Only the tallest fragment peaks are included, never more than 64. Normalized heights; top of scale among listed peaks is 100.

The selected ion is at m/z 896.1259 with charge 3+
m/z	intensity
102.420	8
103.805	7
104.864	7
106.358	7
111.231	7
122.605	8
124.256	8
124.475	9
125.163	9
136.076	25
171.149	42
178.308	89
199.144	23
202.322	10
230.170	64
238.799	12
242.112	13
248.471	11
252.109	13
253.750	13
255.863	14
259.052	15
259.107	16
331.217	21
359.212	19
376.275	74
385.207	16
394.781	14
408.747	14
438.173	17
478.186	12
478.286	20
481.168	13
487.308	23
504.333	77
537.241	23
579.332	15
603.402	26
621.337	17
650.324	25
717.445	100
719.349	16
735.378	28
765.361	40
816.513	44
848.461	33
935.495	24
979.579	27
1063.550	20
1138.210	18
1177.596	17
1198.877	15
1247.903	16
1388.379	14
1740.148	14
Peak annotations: 136.076 [imm(Y)], 171.149 [a2], 199.144 [b2], 230.170 [tag ion], 252.109 [int HN], 376.275 [y1], 385.207 [int VVGE], 438.173 [int GEHN], 487.308 [y2-NH3], 504.333 [y2], 603.402 [y3], 621.337 [b6], 717.445 [y4], 735.378 [b7], 816.513 [y5], 848.461 [b8], 935.495 [b9], 979.579 [y6], 1063.550 [b10], 1177.596 [b11]
Candidates, best first:
1. VVVGEHNLSQNDGTEQYVNVQK[TMT6plex]	99%
Mods: a TMT 6/10/11-plex tag on K22; Share of listed intensity explained: 55%; Bonds covered: 13 of 21; Protein match: Chymotrypsin-like elastase family member 1 (Cela1, Q91X79); Position in protein: 81-102; Organism: Mus musculus; Neutral mass: 2685.356 Da; Order taken from the database: V3-H6, D12-Q16

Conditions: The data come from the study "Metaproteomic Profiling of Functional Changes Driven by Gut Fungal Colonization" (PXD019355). The biological material was derived from Mus musculus. The sample: material: jejunal tissue. Proteins were digested with trypsin. Mass spectrometer Orbitrap Fusion Lumos, fragmentation HCD.